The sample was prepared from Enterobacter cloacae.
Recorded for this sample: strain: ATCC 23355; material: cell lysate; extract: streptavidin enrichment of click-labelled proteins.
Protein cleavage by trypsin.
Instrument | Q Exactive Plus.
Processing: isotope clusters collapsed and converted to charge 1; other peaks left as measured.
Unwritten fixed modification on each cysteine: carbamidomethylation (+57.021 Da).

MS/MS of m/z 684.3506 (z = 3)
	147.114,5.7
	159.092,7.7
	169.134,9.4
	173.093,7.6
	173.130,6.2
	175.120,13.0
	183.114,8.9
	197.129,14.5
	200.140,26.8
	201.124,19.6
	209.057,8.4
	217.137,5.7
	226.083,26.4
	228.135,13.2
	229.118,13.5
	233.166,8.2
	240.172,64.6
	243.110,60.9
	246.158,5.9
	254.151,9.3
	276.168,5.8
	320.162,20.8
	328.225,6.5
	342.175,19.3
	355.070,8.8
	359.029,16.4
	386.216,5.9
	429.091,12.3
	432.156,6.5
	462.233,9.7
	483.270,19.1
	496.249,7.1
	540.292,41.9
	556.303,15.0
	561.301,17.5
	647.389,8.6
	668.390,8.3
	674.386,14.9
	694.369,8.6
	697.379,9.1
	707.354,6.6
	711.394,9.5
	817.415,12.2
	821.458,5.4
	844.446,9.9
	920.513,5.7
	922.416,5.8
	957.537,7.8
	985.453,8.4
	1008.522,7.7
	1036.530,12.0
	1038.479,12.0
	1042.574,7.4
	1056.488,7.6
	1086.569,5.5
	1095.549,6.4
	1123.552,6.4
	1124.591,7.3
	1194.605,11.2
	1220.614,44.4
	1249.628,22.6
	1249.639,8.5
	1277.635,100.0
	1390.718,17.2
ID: NILGTGFDFELFVHTGAGR
Confidence in the match: probable, 90%
Precursor mass error: +1.3 ppm
Bond coverage: 7 of 18
Stretches of unproven order: N1-I2, L3-G6, F7-F9, V13-G18
Fragment ions:
	147.114,5.7 ?
	159.092,7.7 ?
	169.134,9.4 ?
	173.093,7.6 ?
	173.130,6.2 ?
	175.120,13.0 y1
	183.114,8.9 ?
	197.129,14.5 ?
	200.140,26.8 a2
	201.124,19.6 ?
	209.057,8.4 ?
	217.137,5.7 ?
	226.083,26.4 ?
	228.135,13.2 b2
	229.118,13.5 ?
	233.166,8.2 ?
	240.172,64.6 ?
	243.110,60.9 ?
	246.158,5.9 ?
	254.151,9.3 ?
	276.168,5.8 ?
	320.162,20.8 ?
	328.225,6.5 ?
	342.175,19.3 ?
	355.070,8.8 ?
	359.029,16.4 ?
	386.216,5.9 ?
	429.091,12.3 ?
	432.156,6.5 ?
	462.233,9.7 ?
	483.270,19.1 ?
	496.249,7.1 ?
	540.292,41.9 ?
	556.303,15.0 b6
	561.301,17.5 ?
	647.389,8.6 ?
	668.390,8.3 ?
	674.386,14.9 ?
	694.369,8.6 ?
	697.379,9.1 y7
	707.354,6.6 ?
	711.394,9.5 ?
	817.415,12.2 ?
	821.458,5.4 ?
	844.446,9.9 y8
	920.513,5.7 ?
	922.416,5.8 ?
	957.537,7.8 y9
	985.453,8.4 ?
	1008.522,7.7 ?
	1036.530,12.0 ?
	1038.479,12.0 ?
	1042.574,7.4 ?
	1056.488,7.6 ?
	1086.569,5.5 y10
	1095.549,6.4 ?
	1123.552,6.4 ?
	1124.591,7.3 ?
	1194.605,11.2 ?
	1220.614,44.4 ?
	1249.628,22.6 ?
	1249.639,8.5 ?
	1277.635,100.0 ?
	1390.718,17.2 ?